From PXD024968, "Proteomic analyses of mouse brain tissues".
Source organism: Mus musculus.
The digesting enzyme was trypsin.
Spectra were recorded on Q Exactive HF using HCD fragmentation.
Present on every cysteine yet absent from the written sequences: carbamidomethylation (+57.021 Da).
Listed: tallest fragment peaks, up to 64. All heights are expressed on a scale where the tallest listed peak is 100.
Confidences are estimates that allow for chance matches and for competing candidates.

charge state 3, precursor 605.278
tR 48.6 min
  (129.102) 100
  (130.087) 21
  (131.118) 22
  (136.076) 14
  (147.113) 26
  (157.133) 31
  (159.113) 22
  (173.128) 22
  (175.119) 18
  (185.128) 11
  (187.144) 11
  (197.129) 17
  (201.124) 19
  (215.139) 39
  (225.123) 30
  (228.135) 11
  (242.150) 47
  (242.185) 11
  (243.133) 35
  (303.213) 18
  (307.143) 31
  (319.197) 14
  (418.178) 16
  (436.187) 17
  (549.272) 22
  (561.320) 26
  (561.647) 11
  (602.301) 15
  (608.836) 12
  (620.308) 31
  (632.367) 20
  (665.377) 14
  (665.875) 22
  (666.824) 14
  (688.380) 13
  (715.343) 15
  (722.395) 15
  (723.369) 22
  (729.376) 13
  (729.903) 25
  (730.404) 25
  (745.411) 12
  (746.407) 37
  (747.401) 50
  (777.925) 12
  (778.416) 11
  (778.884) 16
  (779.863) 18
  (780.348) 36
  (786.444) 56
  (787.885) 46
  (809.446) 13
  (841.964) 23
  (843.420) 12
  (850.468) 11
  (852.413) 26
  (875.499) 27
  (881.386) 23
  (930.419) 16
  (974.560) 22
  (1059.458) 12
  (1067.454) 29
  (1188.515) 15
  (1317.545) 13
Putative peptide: AGSMTVTVGETCALECK [99%]
Elemental formula: C72H124N20O28S3
Species: Mus musculus
Neutral mass: 1812.812 Da
Peak identities: y1 (147.113), y2 (307.143), y3 (436.187), y4 (549.272), y5 (620.308), y7 (881.386), y9 (1067.454), y1-H2O (129.102), y1-NH3 (130.087), y3-H2O (418.178), y5-H2O (602.301)